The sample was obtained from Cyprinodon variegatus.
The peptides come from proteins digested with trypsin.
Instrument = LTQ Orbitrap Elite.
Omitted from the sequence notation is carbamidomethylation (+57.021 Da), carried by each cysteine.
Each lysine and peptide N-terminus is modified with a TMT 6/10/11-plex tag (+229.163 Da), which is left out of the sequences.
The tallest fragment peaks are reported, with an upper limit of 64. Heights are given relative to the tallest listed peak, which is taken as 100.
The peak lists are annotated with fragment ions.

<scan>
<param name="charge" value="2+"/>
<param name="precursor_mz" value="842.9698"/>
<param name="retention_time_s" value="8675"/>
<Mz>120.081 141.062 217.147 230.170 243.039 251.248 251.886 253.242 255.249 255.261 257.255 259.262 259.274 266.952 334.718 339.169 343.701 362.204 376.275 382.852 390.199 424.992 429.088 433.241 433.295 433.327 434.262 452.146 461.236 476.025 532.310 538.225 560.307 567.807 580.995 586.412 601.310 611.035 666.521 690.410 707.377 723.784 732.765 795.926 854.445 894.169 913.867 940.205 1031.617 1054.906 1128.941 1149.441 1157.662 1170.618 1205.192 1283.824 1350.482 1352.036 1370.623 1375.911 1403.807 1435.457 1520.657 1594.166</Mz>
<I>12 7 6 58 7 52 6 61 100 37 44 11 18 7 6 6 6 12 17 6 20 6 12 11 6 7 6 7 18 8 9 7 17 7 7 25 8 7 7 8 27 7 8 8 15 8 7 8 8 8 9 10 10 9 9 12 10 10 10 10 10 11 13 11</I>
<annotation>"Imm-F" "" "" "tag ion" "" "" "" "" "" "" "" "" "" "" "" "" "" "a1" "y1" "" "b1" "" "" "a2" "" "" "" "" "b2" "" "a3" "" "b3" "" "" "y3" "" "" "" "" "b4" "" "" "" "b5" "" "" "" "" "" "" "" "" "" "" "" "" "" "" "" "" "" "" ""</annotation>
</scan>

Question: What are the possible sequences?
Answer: CAVFFGGMPIK (prob. 99%)

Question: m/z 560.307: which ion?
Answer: m/z 560.307 is assigned as b3, that is, the first 3 residues (CAV), charge 1+.